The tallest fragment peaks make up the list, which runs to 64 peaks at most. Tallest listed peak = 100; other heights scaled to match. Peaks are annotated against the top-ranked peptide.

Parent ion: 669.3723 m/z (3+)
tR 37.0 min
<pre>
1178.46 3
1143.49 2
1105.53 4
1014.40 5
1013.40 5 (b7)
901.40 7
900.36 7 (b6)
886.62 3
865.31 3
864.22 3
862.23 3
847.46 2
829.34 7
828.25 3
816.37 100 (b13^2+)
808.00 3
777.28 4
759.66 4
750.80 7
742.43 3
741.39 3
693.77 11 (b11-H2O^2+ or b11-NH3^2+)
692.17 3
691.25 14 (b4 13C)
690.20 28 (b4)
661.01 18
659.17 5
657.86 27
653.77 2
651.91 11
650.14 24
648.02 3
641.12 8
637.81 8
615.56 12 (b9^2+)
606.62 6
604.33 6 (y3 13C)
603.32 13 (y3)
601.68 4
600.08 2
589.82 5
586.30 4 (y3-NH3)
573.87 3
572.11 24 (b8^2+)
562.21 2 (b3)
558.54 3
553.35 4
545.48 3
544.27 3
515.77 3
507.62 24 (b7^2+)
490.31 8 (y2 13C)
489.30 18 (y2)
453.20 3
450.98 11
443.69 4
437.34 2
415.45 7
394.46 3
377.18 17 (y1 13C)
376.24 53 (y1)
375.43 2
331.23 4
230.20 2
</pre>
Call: [TMT6plex]-C[Carbamidomethyl]ATQPIIESSSNIK[TMT6plex] (confidence 0.99)
PTMs: a TMT 6/10/11-plex tag on the N-terminus, carbamidomethylation on C1 and a TMT 6/10/11-plex tag on K14 | Formula: C80[13C]8H150N20[15N]2O28S | Calculated monoisotopic mass: 2005.0920 Da | Error: +1.5 ppm | Matched intensity: 58% | Cleavages seen: 9 of 13 | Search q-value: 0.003 | Organism: Homo sapiens | Observed mass: 2005.095 Da | Peptide ends: one end was not made by the enzyme

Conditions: The sample was taken from Homo sapiens. The sample: material: cells (streptavidin-enriched proximity-labeled proteins); genotype: doxycycline-inducible AT1R-APEX overexpression; extract: biotin-streptavidin enrichment; method: TMT multiplexed labeling, Orbitrap. Peptides were produced with trypsin as the protease. Fragmentation technique: CID. Fragment m/z values are accurate only to about 0.5.